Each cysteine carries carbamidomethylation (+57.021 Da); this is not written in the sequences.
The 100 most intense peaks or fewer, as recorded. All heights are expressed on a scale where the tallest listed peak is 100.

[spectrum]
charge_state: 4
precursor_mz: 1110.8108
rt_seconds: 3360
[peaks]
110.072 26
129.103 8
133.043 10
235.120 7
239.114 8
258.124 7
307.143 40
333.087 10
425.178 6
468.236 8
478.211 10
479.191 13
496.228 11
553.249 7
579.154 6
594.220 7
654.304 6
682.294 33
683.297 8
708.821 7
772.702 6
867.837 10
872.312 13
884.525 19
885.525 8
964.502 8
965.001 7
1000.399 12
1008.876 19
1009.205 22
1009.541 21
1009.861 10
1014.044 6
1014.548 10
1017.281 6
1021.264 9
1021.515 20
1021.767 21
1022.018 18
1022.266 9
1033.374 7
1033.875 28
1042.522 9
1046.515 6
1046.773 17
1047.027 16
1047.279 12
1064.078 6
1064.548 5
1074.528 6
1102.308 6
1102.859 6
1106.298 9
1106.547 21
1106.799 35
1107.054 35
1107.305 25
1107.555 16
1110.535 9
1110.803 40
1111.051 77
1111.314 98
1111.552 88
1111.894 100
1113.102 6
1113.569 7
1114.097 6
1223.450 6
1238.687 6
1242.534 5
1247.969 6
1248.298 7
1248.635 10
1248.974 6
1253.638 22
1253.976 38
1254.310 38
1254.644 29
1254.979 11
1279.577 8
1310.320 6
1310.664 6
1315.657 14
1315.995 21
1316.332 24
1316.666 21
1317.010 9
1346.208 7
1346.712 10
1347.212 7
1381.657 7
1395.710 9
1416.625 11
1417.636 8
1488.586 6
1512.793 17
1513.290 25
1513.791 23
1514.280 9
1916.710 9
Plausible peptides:
1. WATHGEPSEVNAHPHVSEHIVVVHNGIIENHEPLREELK | 90%
Modified residues: none; Chemical formula: C196H299N59O60; Calculated monoisotopic mass: 4439.2159 Da; Cleavages seen: 11 of 38; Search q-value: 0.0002; Neutral mass: 4439.214 Da; Order taken from the database: W1-A2, P7-A12, P14-V16, S17-I20, H24-E32, P33-K39
Identified fragments: 1111.051 parent^4+ isotope; 1110.803 parent^4+; 1253.976 y33^3+ isotope; 1254.310 y33^3+ 2nd isotope; 1106.799 parent-NH3^4+ isotope; 1107.054 parent-NH3^4+ 2nd isotope; 682.294 b6; 1254.644 y33^3+ 3rd isotope; 110.072 imm(H); 1513.290 y26^2+ isotope; 1107.305 parent-NH3^4+ 3rd isotope; 1316.332 y35^3+ 2nd isotope; 1513.791 y26^2+ 2nd isotope; 1009.205 y26^3+ isotope; 1253.638 y33^3+; 1106.547 parent-NH3^4+; 1009.541 y26^3+ 2nd isotope; 1316.666 y35^3+ 3rd isotope; 1021.767 y36^4+ 2nd isotope; 1315.995 y35^3+ isotope; 1021.515 y36^4+ isotope; 884.525 y7; 1008.876 y26^3+; 1022.018 y36^4+ 3rd isotope; 1512.793 y26^2+; 1315.657 y35^3+; 1416.625 b13; 496.228 b4; 478.211 b4-H2O; 1346.712 y23^2+ isotope; 1021.264 y36^4+; 1106.298 parent-H2O^4+; 1514.280 y26^2+ 3rd isotope; 683.297 b6 isotope; 1279.577 b12; 1417.636 b13 isotope; 885.525 y7 isotope; 468.236 a4; 964.502 y16^2+; 129.103 y1-H2O; 1346.208 y23^2+; 1347.212 y23^2+ 2nd isotope; 708.821 b13^2+; 965.001 y16^2+ isotope; 258.124 b2; 553.249 b5; 425.178 int. THGE; 1113.102 y19^2+

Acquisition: The sample was digested using trypsin. Spectra were acquired by HCD fragmentation; the instrument was Q Exactive HF.